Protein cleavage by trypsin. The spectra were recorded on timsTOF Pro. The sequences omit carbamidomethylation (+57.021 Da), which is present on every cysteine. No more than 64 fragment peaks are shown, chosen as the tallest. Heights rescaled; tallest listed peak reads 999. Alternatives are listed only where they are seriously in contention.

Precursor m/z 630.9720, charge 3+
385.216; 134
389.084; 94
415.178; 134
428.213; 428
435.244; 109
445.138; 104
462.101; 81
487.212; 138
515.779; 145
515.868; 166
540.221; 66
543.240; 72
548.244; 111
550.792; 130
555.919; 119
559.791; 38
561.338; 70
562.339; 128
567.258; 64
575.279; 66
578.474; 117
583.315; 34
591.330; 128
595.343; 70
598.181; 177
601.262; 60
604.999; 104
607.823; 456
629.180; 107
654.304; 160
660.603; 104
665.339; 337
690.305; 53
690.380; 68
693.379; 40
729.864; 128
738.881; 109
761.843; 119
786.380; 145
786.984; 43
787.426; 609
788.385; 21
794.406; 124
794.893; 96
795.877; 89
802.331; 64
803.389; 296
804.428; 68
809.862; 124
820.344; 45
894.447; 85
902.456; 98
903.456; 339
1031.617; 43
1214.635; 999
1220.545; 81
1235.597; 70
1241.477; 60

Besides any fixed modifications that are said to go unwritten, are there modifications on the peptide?
None to report.

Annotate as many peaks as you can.
y7-H2O++ = 385.216 | b4 = 415.178 | internal-DPSK = 428.213 | y9++ = 515.779 | y10-NH3++ = 550.792 | y5 = 561.338 | b11++ = 601.262 | y11++ = 607.823 | internal-PSKDPE = 654.304 | y12++ = 665.339 | y6 = 690.380 | y13-H2O++ = 729.864 | y13++ = 738.881 | y7 = 787.426 | y14-NH3++ = 794.893 | y14++ = 803.389 | y8 = 902.456 | y11 = 1214.635

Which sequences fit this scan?
DGLEFDPSKDPELSVSR
Chance of being right: 99%

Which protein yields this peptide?
Neural cell adhesion molecule L1 (LOC113065522, A0A6P6M7E3, Carassius auratus), residues 87 to 103.